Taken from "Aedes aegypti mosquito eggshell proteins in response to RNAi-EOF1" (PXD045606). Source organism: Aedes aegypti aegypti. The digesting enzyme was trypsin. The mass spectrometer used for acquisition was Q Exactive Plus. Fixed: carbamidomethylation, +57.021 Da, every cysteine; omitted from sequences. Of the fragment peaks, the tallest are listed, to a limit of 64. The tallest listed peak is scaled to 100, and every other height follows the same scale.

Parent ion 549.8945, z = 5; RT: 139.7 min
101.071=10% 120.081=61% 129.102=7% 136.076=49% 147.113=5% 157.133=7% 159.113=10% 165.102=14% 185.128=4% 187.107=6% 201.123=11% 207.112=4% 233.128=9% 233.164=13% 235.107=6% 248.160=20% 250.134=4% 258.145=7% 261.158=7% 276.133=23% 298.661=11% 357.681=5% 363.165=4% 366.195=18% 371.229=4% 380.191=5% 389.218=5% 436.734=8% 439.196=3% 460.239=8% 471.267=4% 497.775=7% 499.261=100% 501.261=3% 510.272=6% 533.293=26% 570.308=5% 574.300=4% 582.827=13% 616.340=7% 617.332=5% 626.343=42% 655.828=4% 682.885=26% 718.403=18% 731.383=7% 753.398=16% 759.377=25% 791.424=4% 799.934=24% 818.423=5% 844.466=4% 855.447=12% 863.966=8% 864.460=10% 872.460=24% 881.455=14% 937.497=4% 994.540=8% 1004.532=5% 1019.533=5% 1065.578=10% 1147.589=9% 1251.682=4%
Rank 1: DRLNPYLFQYALSVAIQHRPDTK
Assignment confidence: 99%
Mods: none
Chemical formula: C125H193N35O35
Theoretical neutral mass: 2744.4398 Da
Precursor mass error: -1.4 ppm
Cleavages seen: 18 of 22
Precursor neutral mass: 2744.436 Da
Stretches of unproven order: D1-N4, P20-D21
Peak identities: 101.071 is immonium Q | 120.081 is immonium F | 129.102 is y1-18 | 136.076 is immonium Y | 147.113 is y1 | 157.133 is internal AL-28 | 159.113 is internal SV-28 | 185.128 is internal AL | 187.107 is internal SV | 201.123 is internal LS | 207.112 is internal YA-28 | 233.164 is internal LF-28 | 235.107 is internal YA | 248.160 is y2 | 250.134 is b4(2+) | 258.145 is internal SVA | 261.158 is internal LF | 276.133 is internal FQ | 298.661 is b5(2+) | 363.165 is internal QYA | 371.229 is internal ALSV | 380.191 is b6(2+) | 389.218 is internal LFQ | 436.734 is b7(2+) | 439.196 is internal FQY | 460.239 is y4 | 471.267 is a4 | 497.775 is y8(2+) | 499.261 is b4 | 501.261 is b8-18(2+) | 510.272 is b8(2+) | 533.293 is y9(2+) | 574.300 is b9(2+) | 582.827 is y10(2+) | 616.340 is y5 | 617.332 is y11-18(2+) | 626.343 is y11(2+) | 655.828 is b10(2+) | 682.885 is y12(2+) | 718.403 is y13(2+) | 731.383 is a6 | 753.398 is y6 | 759.377 is b6 | 791.424 is y14-17(2+) | 799.934 is y14(2+) | 844.466 is a7 | 863.966 is y15(2+) | 864.460 is y15(2+) M+1 | 872.460 is b7 | 881.455 is y7 | 937.497 is y16(2+) | 994.540 is y8 | 1019.533 is b8 | 1065.578 is y9 | 1147.589 is b9 | 1251.682 is y11